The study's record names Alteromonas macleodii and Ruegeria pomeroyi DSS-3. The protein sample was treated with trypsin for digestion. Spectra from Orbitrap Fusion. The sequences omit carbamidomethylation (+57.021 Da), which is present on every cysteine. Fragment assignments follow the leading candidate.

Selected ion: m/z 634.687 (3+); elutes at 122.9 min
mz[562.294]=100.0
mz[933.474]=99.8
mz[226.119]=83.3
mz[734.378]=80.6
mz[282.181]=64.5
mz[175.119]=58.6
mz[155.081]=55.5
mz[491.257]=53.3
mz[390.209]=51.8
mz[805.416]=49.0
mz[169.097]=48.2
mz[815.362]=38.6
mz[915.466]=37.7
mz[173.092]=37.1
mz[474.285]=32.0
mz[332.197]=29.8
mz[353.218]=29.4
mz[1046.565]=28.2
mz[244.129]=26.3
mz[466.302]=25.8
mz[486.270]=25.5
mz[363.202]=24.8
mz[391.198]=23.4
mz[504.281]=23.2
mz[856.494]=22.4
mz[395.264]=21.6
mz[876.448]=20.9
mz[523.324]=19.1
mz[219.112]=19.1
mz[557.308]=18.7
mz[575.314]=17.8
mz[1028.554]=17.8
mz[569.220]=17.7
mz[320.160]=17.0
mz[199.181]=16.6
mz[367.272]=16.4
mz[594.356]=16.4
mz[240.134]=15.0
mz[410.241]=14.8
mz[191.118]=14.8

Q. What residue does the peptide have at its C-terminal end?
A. It is arginine (R).

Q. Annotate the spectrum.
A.
155.08	b2-H2O
169.10	internal AP
173.09	b2
175.12	y1
191.12	internal AF-CO
219.11	internal AF
226.12	b3-H2O
240.13	internal APA
244.13	b3
282.18	internal LAP
320.16	internal TAF
332.20	internal AFL
353.22	internal LAPA
363.20	a4
390.21	y4
391.20	b4
395.26	internal PALI
486.27	b5-H2O
491.26	y5
504.28	b5
523.32	internal PALIGA
557.31	b6-H2O
562.29	y6
575.31	b6
734.38	y8
805.42	y9
856.49	b9
876.45	y10
915.47	y11-H2O
933.47	y11
1028.55	y12-H2O
1046.57	y12

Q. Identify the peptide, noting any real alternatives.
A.
1. ATAFLAPALIGAATAATGSAR: very strong